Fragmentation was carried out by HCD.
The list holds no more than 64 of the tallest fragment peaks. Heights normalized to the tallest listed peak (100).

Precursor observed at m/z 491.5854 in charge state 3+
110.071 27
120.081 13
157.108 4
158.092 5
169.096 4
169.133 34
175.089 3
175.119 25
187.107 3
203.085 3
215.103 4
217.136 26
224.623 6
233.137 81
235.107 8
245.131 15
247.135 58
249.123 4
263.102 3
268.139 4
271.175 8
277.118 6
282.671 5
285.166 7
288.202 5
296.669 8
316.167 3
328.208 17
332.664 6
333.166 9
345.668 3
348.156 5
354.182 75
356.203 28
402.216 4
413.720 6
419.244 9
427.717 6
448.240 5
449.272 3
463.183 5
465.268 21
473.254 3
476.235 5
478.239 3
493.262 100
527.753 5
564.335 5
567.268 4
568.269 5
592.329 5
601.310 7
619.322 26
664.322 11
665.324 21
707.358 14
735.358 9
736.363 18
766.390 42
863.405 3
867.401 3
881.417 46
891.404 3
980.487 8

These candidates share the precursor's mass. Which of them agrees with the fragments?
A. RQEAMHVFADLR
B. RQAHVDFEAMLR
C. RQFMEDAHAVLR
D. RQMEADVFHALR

Best fit: B

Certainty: confident
Labelled peaks: 110.071 = imm(H) | 120.081 = imm(F) | 157.108 = y1-H2O | 158.092 = y1-NH3 | 175.089 = int AM-CO | 175.119 = y1 | 187.107 = int VD-CO | 203.085 = int AM | 215.103 = int VD | 235.107 = int DF-CO | 247.135 = b4++ | 249.123 = int FE-CO | 263.102 = int DF | 268.139 = b2-NH3 | 271.175 = y2-NH3 | 277.118 = int FE | 285.166 = b2 | 288.202 = y2 | 296.669 = b5++ | 328.208 = a3 | 345.668 = b6-NH3++ | 348.156 = int FEA | 354.182 = b6++ | 356.203 = b3 | 402.216 = y3-NH3 | 419.244 = y3 | 427.717 = b7++ | 463.183 = int DFEA | 465.268 = a4 | 473.254 = y4-NH3 | 476.235 = b4-NH3 | 493.262 = b4 | 527.753 = b9++ | 564.335 = a5 | 592.329 = b5 | 601.310 = y5-H2O | 619.322 = y5 | 707.358 = b6 | 766.390 = y6 | 863.405 = y7-H2O | 881.417 = y7 | 980.487 = y8
Probable co-eluting peptide: LMAPFNMR (2+), giving 245.131 = b2 | 316.167 = b3 | 567.268 = y4 | 664.322 = y5 | 735.358 = y6